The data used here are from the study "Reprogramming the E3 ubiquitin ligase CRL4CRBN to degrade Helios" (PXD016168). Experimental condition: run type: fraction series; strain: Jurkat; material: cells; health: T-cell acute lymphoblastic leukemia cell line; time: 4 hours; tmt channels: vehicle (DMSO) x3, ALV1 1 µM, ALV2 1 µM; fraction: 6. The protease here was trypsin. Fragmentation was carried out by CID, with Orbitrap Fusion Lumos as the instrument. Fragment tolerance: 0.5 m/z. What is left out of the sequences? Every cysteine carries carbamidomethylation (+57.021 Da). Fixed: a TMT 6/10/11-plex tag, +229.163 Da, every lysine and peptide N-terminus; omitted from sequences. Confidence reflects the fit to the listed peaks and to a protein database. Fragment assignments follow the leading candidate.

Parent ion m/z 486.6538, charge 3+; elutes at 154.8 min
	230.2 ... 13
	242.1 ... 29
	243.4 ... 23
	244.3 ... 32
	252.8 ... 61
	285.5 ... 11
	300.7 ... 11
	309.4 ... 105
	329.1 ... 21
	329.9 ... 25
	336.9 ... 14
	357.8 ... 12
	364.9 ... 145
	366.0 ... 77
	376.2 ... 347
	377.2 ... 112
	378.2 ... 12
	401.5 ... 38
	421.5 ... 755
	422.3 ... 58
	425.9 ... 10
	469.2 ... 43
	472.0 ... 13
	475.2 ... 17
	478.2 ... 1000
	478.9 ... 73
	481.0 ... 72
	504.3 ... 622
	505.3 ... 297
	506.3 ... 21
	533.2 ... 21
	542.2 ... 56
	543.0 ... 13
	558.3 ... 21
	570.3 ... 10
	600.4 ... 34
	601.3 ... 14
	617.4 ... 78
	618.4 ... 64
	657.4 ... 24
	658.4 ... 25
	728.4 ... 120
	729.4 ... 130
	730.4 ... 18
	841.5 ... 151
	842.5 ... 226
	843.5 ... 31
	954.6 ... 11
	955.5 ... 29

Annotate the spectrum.
- y2(2+), 252.8
- y3(2+), 309.4
- b4(2+), 329.1
- b5(2+), 364.9
- y1, 376.2
- y1+i, 377.2
- y5(2+), 401.5
- b6(2+), 421.5
- b7(2+), 478.2
- y2, 504.3
- b3, 558.3
- y3-NH3, 600.4
- y3-NH3+i, 601.3
- y3, 617.4
- b4, 657.4
- b5, 728.4
- b6, 841.5
- b7, 954.6

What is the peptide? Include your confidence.
TNIVALLQK
Match confidence: confident, 99%

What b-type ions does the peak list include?
b3, b4, b5, b6 and b7.

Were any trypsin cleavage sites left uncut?
Zero missed sites.

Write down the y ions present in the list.
y1, y2, y3 and y5.